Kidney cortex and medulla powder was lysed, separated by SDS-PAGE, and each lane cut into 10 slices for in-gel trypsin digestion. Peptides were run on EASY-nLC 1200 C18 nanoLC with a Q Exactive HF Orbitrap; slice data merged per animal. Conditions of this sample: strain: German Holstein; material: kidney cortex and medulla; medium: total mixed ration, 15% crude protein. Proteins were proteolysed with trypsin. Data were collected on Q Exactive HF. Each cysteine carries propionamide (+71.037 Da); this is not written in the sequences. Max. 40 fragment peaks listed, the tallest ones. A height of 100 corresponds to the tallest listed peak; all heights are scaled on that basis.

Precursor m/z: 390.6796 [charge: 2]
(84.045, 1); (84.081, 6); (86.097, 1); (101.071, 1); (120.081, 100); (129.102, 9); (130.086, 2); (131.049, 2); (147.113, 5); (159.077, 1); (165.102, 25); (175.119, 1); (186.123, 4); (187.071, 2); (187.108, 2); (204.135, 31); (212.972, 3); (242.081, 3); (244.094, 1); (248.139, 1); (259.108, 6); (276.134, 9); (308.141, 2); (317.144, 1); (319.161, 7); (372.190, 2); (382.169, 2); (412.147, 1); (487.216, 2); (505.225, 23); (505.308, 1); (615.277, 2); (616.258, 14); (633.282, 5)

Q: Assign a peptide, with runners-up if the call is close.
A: FQDADGK
P(correct): 99%

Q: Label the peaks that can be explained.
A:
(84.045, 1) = Imm-Q-17; (84.081, 6) = Imm-K-17; (86.097, 1) = ?; (101.071, 1) = Imm-Q; (120.081, 100) = Imm-F; (129.102, 9) = y1-18; (130.086, 2) = y1-17; (131.049, 2) = ?; (147.113, 5) = y1; (159.077, 1) = int. DA-28; (165.102, 25) = ?; (175.119, 1) = ?; (186.123, 4) = y2-18; (187.071, 2) = int. DA; (187.108, 2) = y2-17; (204.135, 31) = y2; (212.972, 3) = ?; (242.081, 3) = ?; (244.094, 1) = int. QD; (248.139, 1) = a2; (259.108, 6) = b2-17; (276.134, 9) = b2; (308.141, 2) = y6-18^2; (317.144, 1) = y6^2; (319.161, 7) = y3; (372.190, 2) = y4-18; (382.169, 2) = p-17^2; (412.147, 1) = ?; (487.216, 2) = y5-18; (505.225, 23) = y5; (505.308, 1) = ?; (615.277, 2) = y6-18; (616.258, 14) = y6-17; (633.282, 5) = y6